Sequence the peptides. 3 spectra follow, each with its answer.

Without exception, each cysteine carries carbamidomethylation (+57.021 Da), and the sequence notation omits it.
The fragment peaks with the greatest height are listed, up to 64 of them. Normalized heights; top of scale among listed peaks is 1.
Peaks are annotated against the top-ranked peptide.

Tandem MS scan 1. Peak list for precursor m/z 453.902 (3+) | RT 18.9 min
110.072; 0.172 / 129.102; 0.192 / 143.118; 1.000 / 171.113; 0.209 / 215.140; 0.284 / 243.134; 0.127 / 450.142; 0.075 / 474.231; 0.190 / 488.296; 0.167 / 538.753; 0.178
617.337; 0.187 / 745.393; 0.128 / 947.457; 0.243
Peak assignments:
mz,ion
488.296,y4
617.337,y5
745.393,y6
947.457,y8
474.231,y8^2+
538.753,y9^2+
171.113,b2
129.102,y1-H2O
143.118,a2
215.140,int(IE-CO)
243.134,int(IE)
Leading candidate: AVIESDQEQGRK
Estimated confidence: 99%
From protein: Secernin 1 (SCRN1, A0A9L0TL03); Location: 376-387

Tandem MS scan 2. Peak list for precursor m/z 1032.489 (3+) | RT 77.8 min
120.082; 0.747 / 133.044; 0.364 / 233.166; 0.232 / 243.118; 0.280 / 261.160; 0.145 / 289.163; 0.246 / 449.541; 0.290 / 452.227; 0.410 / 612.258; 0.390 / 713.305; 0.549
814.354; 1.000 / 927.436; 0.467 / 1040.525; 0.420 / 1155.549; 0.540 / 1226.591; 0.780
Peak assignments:
mz,ion
289.163,y3
452.227,y4
612.258,y5
713.305,y6
814.354,y7
927.436,y8
1040.525,y9
1155.549,y10
1226.591,y11
261.160,b2
233.166,a2
120.082,Imm-F
133.044,Imm-C(cam)
Leading candidate: LFCGGPVSSATFLESCGVADLITTCYGGR
Estimated confidence: 90%
From protein: Glycerol-3-phosphate dehydrogenase [NAD(+)] (GPD1, A0A3Q2HV72); Location: 241-269

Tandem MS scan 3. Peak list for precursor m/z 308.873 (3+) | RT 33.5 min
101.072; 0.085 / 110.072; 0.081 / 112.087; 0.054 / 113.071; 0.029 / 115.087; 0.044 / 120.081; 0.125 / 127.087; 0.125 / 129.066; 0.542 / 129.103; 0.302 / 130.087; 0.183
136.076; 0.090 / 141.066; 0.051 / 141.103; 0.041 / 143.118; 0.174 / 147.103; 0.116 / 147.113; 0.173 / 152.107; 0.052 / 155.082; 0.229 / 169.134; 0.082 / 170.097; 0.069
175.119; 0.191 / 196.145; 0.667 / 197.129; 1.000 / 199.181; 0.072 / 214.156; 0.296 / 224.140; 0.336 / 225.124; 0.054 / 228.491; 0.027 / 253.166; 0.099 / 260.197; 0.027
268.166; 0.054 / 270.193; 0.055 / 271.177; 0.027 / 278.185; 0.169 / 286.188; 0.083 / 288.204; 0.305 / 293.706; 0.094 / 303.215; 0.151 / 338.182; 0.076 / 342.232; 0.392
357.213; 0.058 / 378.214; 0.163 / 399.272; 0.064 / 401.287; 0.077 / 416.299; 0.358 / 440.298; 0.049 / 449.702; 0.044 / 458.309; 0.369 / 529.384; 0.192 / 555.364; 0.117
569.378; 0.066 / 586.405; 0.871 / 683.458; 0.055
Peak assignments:
mz,ion
147.113,y1
303.215,y2
416.299,y3
529.384,y4
586.405,y5
293.706,y5^2+
683.458,y6
342.232,y6^2+
228.491,y6^3+
129.103,y1-H2O
130.087,y1-NH3
286.188,y2-NH3
399.272,y3-NH3
569.378,y5-NH3
224.140,b2-H2O
225.124,b2-NH3
378.214,b4-H2O
101.072,a1
214.156,a2
268.166,int(IPG)
440.298,int(GLIR)
112.087,Imm-R-NH3
Leading candidate: QIPGLIRK
Estimated confidence: 99%
From protein: Extracellular matrix protein 1 (ECM1, F6QYS3); Location: 459-466

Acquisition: Sample origin: Equus caballus. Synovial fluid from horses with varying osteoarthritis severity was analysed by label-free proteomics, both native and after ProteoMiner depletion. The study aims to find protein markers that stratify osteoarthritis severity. Protease for the digest: trypsin. Mass spectrometer used: Q Exactive.